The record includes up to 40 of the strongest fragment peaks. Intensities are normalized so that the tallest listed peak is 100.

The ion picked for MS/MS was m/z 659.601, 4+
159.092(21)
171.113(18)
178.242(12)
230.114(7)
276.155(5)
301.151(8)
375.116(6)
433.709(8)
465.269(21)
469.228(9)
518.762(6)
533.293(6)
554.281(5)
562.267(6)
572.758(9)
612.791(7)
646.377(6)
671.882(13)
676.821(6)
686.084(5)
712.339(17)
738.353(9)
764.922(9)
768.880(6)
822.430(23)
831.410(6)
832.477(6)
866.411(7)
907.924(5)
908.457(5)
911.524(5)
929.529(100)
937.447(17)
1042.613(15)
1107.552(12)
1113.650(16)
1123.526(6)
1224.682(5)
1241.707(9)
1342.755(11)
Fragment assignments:
- 276.155: y2 +EK
- 533.293: y4 +KE
- 646.377: y5 +I
- 832.477: y7 +SV
- 929.529: y8 +P
- 465.269: y8²⁺
- 1042.613: y9 +L
- 1113.650: y10 +A
- 1241.707: y11 +Q
- 1342.755: y12 +T
- 671.882: y12²⁺
- 764.922: y13²⁺ +W
- 822.430: y23³⁺
- 171.113: b2 +AV
- 908.457: b10
- 518.762: b11²⁺ +Q
- 1107.552: b12 +A
- 554.281: b12²⁺
- 911.524: y8-H2O
- 1224.682: y11-NH3
- 230.114: TQ internal
- 301.151: TQA internal
- 159.092: immonium W
Proposed peptide: AVGPSRAPGDQAWTQALPSVIKEEK [0.99]
Formula: C116H187N33O37
Protein: D-glutamate cyclase, mitochondrial (DGLUCY, Q7Z3D6)
Protein positions: 546-570
Observed mass: 2634.375 Da

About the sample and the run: In terms of species, the sample is from Homo sapiens. Enzyme used for proteolysis: trypsin. MS instrument: Orbitrap Fusion Lumos | fragmentation: HCD.